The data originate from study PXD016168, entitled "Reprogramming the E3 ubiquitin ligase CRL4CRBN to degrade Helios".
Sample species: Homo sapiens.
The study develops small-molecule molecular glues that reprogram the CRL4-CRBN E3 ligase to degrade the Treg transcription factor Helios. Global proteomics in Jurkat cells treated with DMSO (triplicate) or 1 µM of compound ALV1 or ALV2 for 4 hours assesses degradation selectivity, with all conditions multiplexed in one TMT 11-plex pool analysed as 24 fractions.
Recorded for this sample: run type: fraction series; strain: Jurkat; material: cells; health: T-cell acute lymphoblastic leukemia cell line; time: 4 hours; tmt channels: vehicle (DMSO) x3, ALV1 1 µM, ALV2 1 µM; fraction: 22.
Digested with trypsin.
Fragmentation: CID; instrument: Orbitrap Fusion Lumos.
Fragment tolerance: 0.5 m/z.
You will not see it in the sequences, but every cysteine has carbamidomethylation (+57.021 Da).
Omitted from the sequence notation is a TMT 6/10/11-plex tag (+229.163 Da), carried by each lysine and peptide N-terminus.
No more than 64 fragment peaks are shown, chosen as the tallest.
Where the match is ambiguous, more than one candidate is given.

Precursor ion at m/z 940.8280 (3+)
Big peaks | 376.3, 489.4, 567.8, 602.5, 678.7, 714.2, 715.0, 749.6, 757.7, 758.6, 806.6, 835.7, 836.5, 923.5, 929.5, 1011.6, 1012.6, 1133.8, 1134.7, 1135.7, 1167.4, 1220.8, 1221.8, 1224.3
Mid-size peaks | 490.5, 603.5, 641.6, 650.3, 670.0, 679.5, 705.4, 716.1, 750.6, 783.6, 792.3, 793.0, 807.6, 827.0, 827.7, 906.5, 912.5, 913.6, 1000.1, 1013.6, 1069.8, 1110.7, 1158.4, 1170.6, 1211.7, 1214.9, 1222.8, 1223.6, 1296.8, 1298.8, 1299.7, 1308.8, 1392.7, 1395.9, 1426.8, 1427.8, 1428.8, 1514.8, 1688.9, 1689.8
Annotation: 714.2: b11++; 1133.8: y8; 757.7: b12++; 1011.6: b6; 376.3: y1; 806.6: y5; 602.5: y3; 749.6: y4; 1220.8: y9; 835.7: b14-H2O++; 489.4: y2; 807.6: y5 isotope; 1298.8: b9; 1299.7: b9 isotope; 1214.9: y21++; 912.5: b5; 603.5: y3 isotope; 490.5: y2 isotope; 750.6: y4 isotope; 1426.8: b11
Assignment: YVEQYVGTEGASSSPTEGFLLK
Confidence: confident, 99%
Alternatives: -
PTMs: only the fixed ones
Chemical formula: C122[13C]8H200N26[15N]2O41
Intensity explained: 37%
Bonds covered: 13 of 21
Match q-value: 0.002
Protein's organism: Homo sapiens
Precursor neutral mass: 2819.462 Da
Residues the ladder does not order: V2-Y5, G7-E9, G10-A11, P15-E17